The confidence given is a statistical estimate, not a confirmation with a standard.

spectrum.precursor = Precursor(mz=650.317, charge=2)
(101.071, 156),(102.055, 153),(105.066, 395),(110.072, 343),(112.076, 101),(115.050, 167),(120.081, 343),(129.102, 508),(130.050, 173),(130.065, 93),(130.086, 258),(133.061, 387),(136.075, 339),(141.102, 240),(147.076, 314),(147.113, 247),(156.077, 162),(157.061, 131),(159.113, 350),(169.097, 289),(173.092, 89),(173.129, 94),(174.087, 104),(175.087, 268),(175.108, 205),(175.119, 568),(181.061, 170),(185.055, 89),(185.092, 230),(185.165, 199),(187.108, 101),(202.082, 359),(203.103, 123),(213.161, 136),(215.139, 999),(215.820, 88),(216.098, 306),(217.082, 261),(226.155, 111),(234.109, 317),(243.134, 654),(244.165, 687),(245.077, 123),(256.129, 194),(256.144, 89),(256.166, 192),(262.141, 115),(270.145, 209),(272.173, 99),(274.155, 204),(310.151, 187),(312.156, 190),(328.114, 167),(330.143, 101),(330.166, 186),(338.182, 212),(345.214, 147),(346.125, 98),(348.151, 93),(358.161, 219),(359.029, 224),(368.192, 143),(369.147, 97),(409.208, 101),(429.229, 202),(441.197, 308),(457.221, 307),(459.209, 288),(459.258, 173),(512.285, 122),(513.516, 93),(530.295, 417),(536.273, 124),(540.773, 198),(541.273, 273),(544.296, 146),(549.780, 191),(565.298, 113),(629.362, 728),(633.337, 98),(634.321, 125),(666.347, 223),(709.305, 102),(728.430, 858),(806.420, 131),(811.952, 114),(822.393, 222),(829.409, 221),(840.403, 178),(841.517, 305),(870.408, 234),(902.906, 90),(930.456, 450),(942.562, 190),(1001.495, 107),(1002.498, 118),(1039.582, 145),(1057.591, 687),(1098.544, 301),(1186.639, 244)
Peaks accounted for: 120.081 (imm. F), 129.102 (y1-18), 130.086 (y1-17), 136.075 (imm. Y), 147.113 (y1), 174.087 (a2), 185.055 (b2-17), 202.082 (b2), 262.141 (y2), 409.208 (y3), 457.221 (y8-17(2+)), 540.773 (y10-18(2+)), 549.780 (y10(2+)), 565.298 (y5), 666.347 (y6), 829.409 (y7), 930.456 (y8), 1001.495 (y9), 1002.498 (y9 isotope), 1098.544 (y10)
Candidate peptides:
* SNPATYTGVFDK: 0.99
Modified residues: none
Chemical formula: C58H86N14O20
Monoisotopic mass: 1298.6143 Da
Share of listed intensity explained: 20%
Cleavages seen: 9 of 11
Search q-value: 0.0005
Source protein: UvrABC system protein A (uvrA, P9WQK7)
Location: 712-723
Neutral mass: 1298.619 Da
Order not fixed by the main ion series: S1-N2, G8-V9
Further peaks fit a co-eluting peptide: IEDTLVVAGGTPK [z=2] - 243.134 (b2), 244.165 (y2), 345.214 (y3), 358.161 (b3), 459.209 (b4), 459.258 (y5), 530.295 (y6), 629.362 (y7), 728.430 (y8), 841.517 (y9), 942.562 (y10), 1057.591 (y11), 1186.639 (y12)

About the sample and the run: Species in the dataset: Homo sapiens and Mycobacterium tuberculosis H37Rv. EBC lyophilised; 35 µg protein in 5% SDS, TCEP/chloroacetamide, S-Trap trypsin digestion; nanoLC C18 50 cm, 60 min gradient, Q Exactive HF-X DDA top12 HCD; Mascot search against human and M. tuberculosis H37Rv. Peptides were produced with trypsin as the protease. Run on Q Exactive HF-X.